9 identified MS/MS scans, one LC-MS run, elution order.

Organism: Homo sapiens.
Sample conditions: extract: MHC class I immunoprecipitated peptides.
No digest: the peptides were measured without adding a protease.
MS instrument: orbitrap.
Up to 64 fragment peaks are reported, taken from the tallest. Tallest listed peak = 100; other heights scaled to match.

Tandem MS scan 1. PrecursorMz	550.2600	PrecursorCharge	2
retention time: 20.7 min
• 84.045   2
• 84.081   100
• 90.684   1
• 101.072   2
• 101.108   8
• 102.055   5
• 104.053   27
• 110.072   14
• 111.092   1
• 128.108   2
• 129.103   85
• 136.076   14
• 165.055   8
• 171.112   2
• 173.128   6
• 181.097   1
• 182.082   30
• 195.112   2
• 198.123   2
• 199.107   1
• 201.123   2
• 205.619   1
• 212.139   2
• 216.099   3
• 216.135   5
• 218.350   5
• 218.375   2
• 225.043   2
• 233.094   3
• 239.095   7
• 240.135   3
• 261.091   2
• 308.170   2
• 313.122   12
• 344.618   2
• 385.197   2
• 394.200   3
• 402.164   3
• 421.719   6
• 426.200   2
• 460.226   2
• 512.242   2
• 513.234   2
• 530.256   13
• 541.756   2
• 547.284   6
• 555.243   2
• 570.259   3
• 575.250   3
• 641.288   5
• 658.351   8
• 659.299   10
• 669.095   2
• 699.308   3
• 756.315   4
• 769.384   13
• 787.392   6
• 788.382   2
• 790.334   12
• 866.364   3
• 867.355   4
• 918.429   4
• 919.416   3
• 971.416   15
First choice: KSQGEKEMY
P(correct): 99%
Peaks accounted for: 182.082 y1; 313.122 y2; 570.259 y4; 699.308 y5; 756.315 y6; 971.416 y8; 216.135 b2; 530.256 b5; 658.351 b6; 787.392 b7; 394.200 b7++; 918.429 b8; 866.364 y7-H2O; 867.355 y7-NH3; 198.123 b2-H2O; 199.107 b2-NH3; 512.242 b5-H2O; 513.234 b5-NH3; 769.384 b7-H2O; 385.197 b7-H2O++; 101.108 a1; 402.164 int SQGE; 84.045 imm(E-H2O); 84.081 imm(K-NH3); 101.072 imm(Q); 102.055 imm(E); 104.053 imm(M); 136.076 imm(Y)

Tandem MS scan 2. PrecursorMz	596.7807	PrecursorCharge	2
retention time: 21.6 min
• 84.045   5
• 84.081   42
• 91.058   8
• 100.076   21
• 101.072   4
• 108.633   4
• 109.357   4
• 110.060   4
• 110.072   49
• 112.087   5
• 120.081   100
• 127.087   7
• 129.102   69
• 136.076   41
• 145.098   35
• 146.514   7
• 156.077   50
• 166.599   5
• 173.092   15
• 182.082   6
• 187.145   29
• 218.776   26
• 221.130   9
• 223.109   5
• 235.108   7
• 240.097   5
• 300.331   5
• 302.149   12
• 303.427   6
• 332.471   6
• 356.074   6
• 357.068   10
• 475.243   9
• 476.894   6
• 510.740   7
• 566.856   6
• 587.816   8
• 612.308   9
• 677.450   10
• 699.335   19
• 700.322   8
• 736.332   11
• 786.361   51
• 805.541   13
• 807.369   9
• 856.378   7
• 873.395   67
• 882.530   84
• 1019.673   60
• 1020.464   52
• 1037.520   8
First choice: ATFSSSHRYH
P(correct): 99%
Peaks accounted for: 156.077 y1; 475.243 y3; 612.308 y4; 699.335 y5; 786.361 y6; 873.395 y7; 1020.464 y8; 510.740 y8++; 173.092 b2; 856.378 y7-NH3; 302.149 b3-H2O; 145.098 a2; 235.108 int FS; 110.072 imm(H); 112.087 imm(R-NH3); 120.081 imm(F); 136.076 imm(Y)

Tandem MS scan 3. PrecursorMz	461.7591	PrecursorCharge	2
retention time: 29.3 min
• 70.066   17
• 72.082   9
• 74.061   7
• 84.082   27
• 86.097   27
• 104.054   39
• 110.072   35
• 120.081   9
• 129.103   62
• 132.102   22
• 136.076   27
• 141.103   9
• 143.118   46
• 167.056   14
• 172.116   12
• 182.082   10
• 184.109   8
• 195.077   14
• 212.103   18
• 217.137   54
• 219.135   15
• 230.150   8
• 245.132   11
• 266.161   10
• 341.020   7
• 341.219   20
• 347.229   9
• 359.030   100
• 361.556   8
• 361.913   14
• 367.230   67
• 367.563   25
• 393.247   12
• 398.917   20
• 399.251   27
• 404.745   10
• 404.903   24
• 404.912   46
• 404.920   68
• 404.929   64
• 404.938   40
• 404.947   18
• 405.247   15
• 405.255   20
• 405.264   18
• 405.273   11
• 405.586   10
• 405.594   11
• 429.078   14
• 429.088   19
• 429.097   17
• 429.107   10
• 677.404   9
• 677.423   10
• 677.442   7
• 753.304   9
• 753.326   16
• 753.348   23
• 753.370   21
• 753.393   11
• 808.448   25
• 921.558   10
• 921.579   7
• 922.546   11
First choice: NPNLHKSL
P(correct): 90%
Peaks accounted for: 132.102 y1; 219.135 y2; 347.229 y3; 404.745 y7++; 212.103 b2; 195.077 b2-NH3; 184.109 a2; 70.066 imm(P); 84.082 imm(K-NH3); 86.097 imm(L/I); 110.072 imm(H)

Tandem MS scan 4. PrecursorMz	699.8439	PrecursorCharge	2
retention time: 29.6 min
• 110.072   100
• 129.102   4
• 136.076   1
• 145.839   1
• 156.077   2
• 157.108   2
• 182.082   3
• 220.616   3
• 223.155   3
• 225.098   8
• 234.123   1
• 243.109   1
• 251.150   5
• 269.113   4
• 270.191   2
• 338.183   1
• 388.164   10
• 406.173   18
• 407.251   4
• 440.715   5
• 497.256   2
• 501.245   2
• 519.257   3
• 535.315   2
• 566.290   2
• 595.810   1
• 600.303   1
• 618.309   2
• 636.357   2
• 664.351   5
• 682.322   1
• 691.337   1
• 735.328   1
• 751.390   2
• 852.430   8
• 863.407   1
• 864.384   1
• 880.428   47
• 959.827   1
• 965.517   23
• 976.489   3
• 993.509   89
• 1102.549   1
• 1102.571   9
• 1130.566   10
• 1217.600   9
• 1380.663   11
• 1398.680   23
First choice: RIHQESELHSY
P(correct): 99%
Peaks accounted for: 182.082 y1; 269.113 y2; 406.173 y3; 519.257 y4; 735.328 y6; 864.384 y7; 270.191 b2; 407.251 b3; 535.315 b4; 664.351 b5; 751.390 b6; 880.428 b7; 440.715 b7++; 993.509 b8; 497.256 b8++; 1130.566 b9; 1217.600 b10; 388.164 y3-H2O; 501.245 y4-H2O; 863.407 b7-NH3; 976.489 b8-NH3; 600.303 b10-H2O++; 636.357 a5; 852.430 a7; 965.517 a8; 1102.571 a9; 691.337 parent-NH3++; 1398.680 parent; 223.155 int IH-CO; 225.098 int HS; 251.150 int IH; 338.183 int LHS; 110.072 imm(H); 136.076 imm(Y)

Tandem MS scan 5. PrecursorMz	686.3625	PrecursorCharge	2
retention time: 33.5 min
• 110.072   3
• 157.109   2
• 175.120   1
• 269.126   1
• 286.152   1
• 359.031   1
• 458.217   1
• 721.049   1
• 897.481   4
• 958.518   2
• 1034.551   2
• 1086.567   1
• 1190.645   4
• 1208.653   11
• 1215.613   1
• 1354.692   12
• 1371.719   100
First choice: REQPSSIVHRY
P(correct): 90%
Peaks accounted for: 958.518 y8; 1086.567 y9; 1215.613 y10; 286.152 b2; 897.481 b8; 1034.551 b9; 1190.645 b10; 458.217 y3-NH3; 269.126 b2-NH3; 1371.719 parent; 110.072 imm(H)

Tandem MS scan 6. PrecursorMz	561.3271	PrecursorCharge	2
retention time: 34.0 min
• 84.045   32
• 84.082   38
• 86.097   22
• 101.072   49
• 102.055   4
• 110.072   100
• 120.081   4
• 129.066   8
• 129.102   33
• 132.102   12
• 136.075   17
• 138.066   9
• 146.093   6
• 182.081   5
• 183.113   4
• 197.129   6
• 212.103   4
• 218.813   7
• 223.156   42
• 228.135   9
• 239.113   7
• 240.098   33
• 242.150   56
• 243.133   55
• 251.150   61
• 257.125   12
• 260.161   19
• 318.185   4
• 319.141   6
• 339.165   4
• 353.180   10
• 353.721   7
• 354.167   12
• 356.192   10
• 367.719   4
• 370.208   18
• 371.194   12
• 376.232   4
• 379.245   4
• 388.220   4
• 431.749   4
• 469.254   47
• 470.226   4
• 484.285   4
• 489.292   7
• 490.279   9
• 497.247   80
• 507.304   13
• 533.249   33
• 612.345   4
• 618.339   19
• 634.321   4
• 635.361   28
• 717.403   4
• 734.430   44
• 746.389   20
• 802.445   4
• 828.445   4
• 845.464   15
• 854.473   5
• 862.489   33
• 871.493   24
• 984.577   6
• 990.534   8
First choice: HLKQQVQQL
P(correct): 99%
Peaks accounted for: 132.102 y1; 260.161 y2; 388.220 y3; 871.493 y7; 984.577 y8; 251.150 b2; 379.245 b3; 507.304 b4; 635.361 b5; 318.185 b5++; 734.430 b6; 367.719 b6++; 862.489 b7; 431.749 b7++; 242.150 y2-H2O; 243.133 y2-NH3; 370.208 y3-H2O; 371.194 y3-NH3; 854.473 y7-NH3; 484.285 y8-NH3++; 489.292 b4-H2O; 490.279 b4-NH3; 618.339 b5-NH3; 717.403 b6-NH3; 845.464 b7-NH3; 223.156 a2; 228.135 int QV; 257.125 int QQ; 356.192 int QQV; 84.045 imm(Q-NH3); 84.082 imm(K-NH3); 86.097 imm(L/I); 101.072 imm(Q); 110.072 imm(H)

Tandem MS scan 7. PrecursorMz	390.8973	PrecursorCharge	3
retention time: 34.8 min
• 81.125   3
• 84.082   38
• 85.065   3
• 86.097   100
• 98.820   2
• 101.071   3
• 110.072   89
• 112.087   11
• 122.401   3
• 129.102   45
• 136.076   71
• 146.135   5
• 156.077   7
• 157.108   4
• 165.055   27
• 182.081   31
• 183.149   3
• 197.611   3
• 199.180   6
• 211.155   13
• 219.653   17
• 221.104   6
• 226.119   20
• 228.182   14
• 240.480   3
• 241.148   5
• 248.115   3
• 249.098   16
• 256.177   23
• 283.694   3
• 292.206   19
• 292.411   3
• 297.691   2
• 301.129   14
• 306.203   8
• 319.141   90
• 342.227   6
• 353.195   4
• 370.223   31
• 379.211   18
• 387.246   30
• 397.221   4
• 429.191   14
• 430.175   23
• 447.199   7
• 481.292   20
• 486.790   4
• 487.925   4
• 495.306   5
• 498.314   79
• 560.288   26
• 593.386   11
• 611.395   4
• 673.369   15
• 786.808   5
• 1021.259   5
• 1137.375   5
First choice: RVNKLLQHY
P(correct): 99%
Peaks accounted for: 182.081 y1; 319.141 y2; 447.199 y3; 560.288 y4; 673.369 y5; 256.177 b2; 370.223 b3; 498.314 b4; 611.395 b5; 306.203 b5++; 495.306 b8++; 301.129 y2-H2O; 429.191 y3-H2O; 430.175 y3-NH3; 353.195 b3-NH3; 481.292 b4-NH3; 241.148 b4-NH3++; 593.386 b5-H2O; 297.691 b5-NH3++; 486.790 b8-NH3++; 228.182 a2; 342.227 a3; 379.211 int LQH; 84.082 imm(K-NH3); 86.097 imm(L/I); 101.071 imm(Q); 110.072 imm(H); 112.087 imm(R-NH3); 136.076 imm(Y)

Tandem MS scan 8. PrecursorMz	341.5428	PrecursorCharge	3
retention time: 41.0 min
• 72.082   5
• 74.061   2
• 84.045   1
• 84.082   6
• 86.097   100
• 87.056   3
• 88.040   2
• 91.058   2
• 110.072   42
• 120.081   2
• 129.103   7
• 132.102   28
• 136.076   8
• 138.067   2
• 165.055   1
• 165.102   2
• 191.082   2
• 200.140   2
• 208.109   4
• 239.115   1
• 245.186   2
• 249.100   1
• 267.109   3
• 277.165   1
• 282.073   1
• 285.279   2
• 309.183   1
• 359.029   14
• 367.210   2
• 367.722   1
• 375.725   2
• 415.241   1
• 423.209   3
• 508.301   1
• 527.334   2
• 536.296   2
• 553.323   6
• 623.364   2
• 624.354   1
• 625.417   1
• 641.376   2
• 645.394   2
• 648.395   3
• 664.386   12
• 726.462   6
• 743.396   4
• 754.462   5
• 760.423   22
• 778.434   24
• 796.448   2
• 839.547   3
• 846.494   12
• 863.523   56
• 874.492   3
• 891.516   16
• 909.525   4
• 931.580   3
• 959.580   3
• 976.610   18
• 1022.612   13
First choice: HERLKNLL
P(correct): 99%
Peaks accounted for: 132.102 y1; 245.186 y2; 267.109 b2; 423.209 b3; 536.296 b4; 664.386 b5; 778.434 b6; 891.516 b7; 249.100 b2-H2O; 760.423 b6-H2O; 874.492 b7-NH3; 239.115 a2; 508.301 a4; 863.523 a7; 1022.612 parent; 84.045 imm(E-H2O); 84.082 imm(K-NH3); 86.097 imm(L/I); 87.056 imm(N); 110.072 imm(H)

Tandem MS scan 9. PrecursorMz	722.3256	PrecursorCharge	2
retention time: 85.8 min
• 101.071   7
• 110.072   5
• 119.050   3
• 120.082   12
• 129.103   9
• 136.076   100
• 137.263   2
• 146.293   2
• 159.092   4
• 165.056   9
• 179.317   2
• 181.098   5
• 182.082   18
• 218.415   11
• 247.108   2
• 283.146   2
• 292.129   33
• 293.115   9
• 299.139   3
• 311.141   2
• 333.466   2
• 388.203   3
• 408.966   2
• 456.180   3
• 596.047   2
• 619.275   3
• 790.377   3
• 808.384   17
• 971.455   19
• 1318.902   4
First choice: KQMSWFYYQY
P(correct): 90%
Peaks accounted for: 182.082 y1; 388.203 b3; 808.384 b6; 971.455 b7; 292.129 y2-H2O; 293.115 y2-NH3; 456.180 y3-NH3; 790.377 b6-H2O; 283.146 int FY-CO; 311.141 int FY; 101.071 imm(Q); 120.082 imm(F); 136.076 imm(Y); 159.092 imm(W)